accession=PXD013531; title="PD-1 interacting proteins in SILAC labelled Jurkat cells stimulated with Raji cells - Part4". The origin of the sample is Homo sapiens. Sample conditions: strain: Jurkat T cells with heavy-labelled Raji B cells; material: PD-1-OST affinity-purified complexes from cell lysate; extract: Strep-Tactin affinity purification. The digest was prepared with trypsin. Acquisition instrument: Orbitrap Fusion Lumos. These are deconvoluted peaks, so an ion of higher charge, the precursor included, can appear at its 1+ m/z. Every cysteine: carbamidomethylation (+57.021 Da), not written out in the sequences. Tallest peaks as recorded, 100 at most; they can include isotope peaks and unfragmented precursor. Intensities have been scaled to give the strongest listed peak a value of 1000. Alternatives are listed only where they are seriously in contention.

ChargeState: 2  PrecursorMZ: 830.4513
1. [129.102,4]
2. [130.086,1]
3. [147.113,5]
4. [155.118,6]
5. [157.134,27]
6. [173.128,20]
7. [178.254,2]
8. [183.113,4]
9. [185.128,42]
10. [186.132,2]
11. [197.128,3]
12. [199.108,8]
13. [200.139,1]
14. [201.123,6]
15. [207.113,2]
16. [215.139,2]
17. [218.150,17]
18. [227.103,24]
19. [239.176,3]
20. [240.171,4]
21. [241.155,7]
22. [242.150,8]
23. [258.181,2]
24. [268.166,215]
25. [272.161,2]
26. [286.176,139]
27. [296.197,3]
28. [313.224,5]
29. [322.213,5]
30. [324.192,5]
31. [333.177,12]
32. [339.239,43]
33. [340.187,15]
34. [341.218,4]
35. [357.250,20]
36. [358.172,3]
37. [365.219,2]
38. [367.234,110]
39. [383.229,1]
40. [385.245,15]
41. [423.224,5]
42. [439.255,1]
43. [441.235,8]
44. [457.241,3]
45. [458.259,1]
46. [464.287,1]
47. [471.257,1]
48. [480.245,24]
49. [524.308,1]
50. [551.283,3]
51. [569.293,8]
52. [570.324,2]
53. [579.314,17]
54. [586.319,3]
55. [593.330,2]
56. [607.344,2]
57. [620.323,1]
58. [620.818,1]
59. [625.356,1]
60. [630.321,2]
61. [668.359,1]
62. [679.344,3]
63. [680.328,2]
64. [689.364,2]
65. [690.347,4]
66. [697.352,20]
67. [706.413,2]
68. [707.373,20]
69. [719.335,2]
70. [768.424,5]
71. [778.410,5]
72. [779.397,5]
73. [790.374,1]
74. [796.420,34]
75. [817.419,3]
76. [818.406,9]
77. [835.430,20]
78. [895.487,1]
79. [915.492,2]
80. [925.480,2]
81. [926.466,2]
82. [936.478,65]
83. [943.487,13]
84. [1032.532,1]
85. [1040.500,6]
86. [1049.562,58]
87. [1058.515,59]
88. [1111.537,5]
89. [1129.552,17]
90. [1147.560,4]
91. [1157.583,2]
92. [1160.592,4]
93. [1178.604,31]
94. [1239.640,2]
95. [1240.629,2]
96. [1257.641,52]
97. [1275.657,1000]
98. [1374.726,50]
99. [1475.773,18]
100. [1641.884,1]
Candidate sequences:
1. ALTVPELTQQVFDAK - 99%
Modifications: none; Formula: C75H122N18O24; Monoisotopic mass: 1658.8879 Da; Explained intensity: 87%; Backbone bonds with an ion: 13 of 14; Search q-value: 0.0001; From protein: Tubulin beta chain (TUBB, P07437); Protein positions: 283-297; Stretches of unproven order: A1-L2
Peak identities: 1275.657 is y11 | 268.166 is b3-H2O | 286.176 is b3 | 367.234 is b4-H2O | 936.478 is y8 | 1049.562 is y9 | 1257.641 is y11-H2O | 1374.726 is y12 | 185.128 is b2 | 1178.604 is y10 | 157.134 is a2 | 480.245 is y4 | 227.103 is internal PE | 697.352 is internal PELTQQ | 835.430 is y7 | 707.373 is y6 | 357.250 is a4 | 1475.773 is y13 | 218.150 is y2 | 579.314 is y5 | 340.187 is internal PEL | 385.245 is b4 | 333.177 is y3 | 818.406 is y7-NH3 | 569.293 is internal PELTQ | 199.108 is internal PE-CO | 441.235 is internal PELT | 201.123 is y2-NH3 | 147.113 is y1 | 690.347 is y6-NH3 | 129.102 is y1-H2O | 1160.592 is y10-H2O | 197.128 is internal VP | 457.241 is internal TQQV | 358.172 is internal TQQ | 817.419 is y7-H2O | 258.181 is a3 | 593.330 is b6-H2O | 215.139 is internal LT | 706.413 is b7-H2O | 186.132 is b2 iso1 | 689.364 is y6-H2O | 1032.532 is y9-NH3 | 464.287 is b5-H2O | 471.257 is internal LTQQ | 200.139 is y2-H2O | 439.255 is internal VPEL | 130.086 is y1-NH3